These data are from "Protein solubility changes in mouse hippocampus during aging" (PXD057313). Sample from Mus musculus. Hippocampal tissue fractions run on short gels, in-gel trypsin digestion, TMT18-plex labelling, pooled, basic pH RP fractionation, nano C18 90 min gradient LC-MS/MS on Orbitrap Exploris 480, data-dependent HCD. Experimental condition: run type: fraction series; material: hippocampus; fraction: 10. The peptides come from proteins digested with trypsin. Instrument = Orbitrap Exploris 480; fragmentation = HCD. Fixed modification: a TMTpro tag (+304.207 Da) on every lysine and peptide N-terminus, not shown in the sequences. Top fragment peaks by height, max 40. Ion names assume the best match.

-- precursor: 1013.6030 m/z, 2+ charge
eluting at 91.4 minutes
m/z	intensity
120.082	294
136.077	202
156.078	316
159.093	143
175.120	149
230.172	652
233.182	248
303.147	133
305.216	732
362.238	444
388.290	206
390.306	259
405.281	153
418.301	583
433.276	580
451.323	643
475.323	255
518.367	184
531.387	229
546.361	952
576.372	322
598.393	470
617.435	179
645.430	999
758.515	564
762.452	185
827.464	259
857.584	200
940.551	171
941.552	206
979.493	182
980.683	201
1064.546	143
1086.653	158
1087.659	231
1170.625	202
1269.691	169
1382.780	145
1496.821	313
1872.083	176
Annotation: {"y1": 451.323, "y2": 598.393, "y5": 827.464, "y6": 940.551, "b1": 362.238, "b2": 433.276, "b3": 546.361, "b4": 645.430, "b5": 758.515, "b6": 857.584, "b8": 1086.653, "a2": 405.281, "a3": 518.367, "a4": 617.435, "imm. F": 120.082, "tag ion": 305.216}
Peptide: GALVIVNDLGGDFK, 99%
Modifications: only the fixed ones | Bond coverage: 10 of 13 | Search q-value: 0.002 | Protein: Peroxisomal multifunctional enzyme type 2 (Hsd17b4, P51660) | Organism: Mus musculus | Neutral mass: 2025.191 Da | Order not fixed by the main ion series: N7-D8, G10-D12